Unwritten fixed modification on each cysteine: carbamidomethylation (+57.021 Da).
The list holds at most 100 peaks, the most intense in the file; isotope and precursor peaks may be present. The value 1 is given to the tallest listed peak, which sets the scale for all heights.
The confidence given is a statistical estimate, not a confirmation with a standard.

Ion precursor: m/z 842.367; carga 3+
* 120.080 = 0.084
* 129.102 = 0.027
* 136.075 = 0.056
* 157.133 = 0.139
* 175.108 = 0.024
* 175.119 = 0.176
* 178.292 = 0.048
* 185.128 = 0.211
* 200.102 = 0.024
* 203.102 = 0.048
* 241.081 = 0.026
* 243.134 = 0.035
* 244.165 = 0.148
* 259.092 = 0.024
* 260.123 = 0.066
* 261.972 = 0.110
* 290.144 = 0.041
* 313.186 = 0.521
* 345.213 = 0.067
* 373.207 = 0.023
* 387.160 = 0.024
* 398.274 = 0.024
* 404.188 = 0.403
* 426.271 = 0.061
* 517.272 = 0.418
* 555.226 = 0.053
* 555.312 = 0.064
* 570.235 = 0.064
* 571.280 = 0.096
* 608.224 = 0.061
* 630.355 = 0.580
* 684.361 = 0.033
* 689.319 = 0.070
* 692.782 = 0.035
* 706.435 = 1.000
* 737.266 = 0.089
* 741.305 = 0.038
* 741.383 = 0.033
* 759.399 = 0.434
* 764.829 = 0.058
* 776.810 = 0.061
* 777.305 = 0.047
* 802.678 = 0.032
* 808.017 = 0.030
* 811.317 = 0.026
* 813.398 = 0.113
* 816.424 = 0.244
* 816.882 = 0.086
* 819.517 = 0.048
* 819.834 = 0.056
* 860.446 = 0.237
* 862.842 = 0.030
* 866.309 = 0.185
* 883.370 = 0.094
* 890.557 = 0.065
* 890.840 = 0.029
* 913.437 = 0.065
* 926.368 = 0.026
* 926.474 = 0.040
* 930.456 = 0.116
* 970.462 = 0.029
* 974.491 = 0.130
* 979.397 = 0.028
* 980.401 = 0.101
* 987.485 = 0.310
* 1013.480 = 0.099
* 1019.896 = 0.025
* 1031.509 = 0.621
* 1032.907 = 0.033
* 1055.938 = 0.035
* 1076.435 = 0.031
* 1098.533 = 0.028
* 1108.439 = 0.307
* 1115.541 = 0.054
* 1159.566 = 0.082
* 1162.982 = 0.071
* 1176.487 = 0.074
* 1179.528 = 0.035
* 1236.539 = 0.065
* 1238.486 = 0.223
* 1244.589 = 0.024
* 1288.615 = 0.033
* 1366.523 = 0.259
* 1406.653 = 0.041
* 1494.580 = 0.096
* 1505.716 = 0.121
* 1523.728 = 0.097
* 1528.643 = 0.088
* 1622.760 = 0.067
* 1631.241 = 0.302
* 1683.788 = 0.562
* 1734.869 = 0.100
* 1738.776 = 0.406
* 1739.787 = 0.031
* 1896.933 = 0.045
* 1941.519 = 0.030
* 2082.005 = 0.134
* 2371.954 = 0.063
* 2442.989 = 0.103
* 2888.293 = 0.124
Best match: IAQLEEELEEEQGNTELINDR with an iron(III) ion in place of three protons (+52.911 Da); the site is not settled
Estimated confidence: probable
Runners-up: none found
Source protein: Myosin-9 (Myh9, Q8VDD5); Position in protein: 1731-1751; Observed mass: 2524.079 Da
Interpreted peaks: 157.13 is a2+ | 175.12 is y1+ | 185.13 is b2+ | 200.10 is internal-AQ | 241.08 is internal-EE-H2O | 243.13 is internal-LE | 259.09 is internal-EE | 290.14 is y2+ | 313.19 is b3+ | 387.16 is y3-NH3+ | 398.27 is a4+ | 404.19 is y3+ | 426.27 is b4+ | 517.27 is y4+ | 555.31 is b5+ | 571.28 is y10-H2O++ | 630.36 is y5+ | 737.27 is b6+ | 741.38 is y6-H2O+ | 759.40 is y6+ | 860.45 is y7+ | 866.31 is b7+ | 974.49 is y8+ | 979.40 is b8+ | 1031.51 is y9+ | 1108.44 is b9+ | 1159.57 is y10+ | 1288.62 is y11+ | 1366.52 is b11+ | 1494.58 is b12+

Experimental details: Organism: Mus musculus. Recorded for this sample: material: CD4+ effector T cells; extract: Strep-Tactin affinity purification of PD-1 complexes. Proteolysis: trypsin. Spectrometer: Orbitrap Fusion Lumos. Fragment m/z values are singly charged equivalents where a charge could be assigned, and as recorded otherwise.